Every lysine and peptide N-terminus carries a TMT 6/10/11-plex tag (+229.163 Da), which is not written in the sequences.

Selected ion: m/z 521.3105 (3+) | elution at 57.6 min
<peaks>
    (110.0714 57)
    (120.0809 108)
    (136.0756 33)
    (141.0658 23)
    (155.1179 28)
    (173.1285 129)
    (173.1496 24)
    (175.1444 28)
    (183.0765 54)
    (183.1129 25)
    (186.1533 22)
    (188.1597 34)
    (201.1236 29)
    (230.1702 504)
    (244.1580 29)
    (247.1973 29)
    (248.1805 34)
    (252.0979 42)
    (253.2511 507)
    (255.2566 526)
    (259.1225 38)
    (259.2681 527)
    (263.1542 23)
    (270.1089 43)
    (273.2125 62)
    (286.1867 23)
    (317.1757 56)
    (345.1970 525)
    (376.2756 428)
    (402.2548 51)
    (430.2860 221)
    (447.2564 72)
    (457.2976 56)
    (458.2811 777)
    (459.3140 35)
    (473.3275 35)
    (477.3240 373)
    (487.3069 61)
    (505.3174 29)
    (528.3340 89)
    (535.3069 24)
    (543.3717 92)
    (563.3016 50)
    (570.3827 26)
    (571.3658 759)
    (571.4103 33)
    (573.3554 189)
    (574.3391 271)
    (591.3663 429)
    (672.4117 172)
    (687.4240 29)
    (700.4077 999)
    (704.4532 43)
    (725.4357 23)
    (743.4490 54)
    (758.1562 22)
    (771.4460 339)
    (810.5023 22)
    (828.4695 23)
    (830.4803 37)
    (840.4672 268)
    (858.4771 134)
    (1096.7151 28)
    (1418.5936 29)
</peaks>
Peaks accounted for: 173.13 internal SL-CO, 183.11 internal SL-H2O, 201.12 internal SL, 230.17 cleaved tag, 345.20 b1, 376.28 y1, 430.29 a2, 458.28 b2, 459.31 y2-H2O, 477.32 y2, 543.37 a3, 571.37 b3, 573.36 y3-H2O, 574.34 y3-NH3, 591.37 y3, 672.41 a4, 687.42 y4-NH3, 700.41 b4, 704.45 y4, 743.45 a5, 771.45 b5, 830.48 a6, 840.47 b6-H2O, 858.48 b6
Candidates, best first:
1. N(deam)ILEASLNTK, 0.99
Elemental formula: C63[13C]8H122N14[15N]2O22
Calculated mass: 1560.9129 Da
Precursor error: -2.0 ppm
Matched intensity: 69%
Bonds covered: 9 of 9
Measured neutral mass: 1560.910 Da

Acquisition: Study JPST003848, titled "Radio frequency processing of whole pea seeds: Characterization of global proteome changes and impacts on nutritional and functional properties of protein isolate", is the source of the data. Species sampled: Lathyrus oleraceus subsp. oleraceus. Recorded for this sample: material: seed protein isolate. Proteins were digested with trypsin. Acquisition was done on Q Exactive.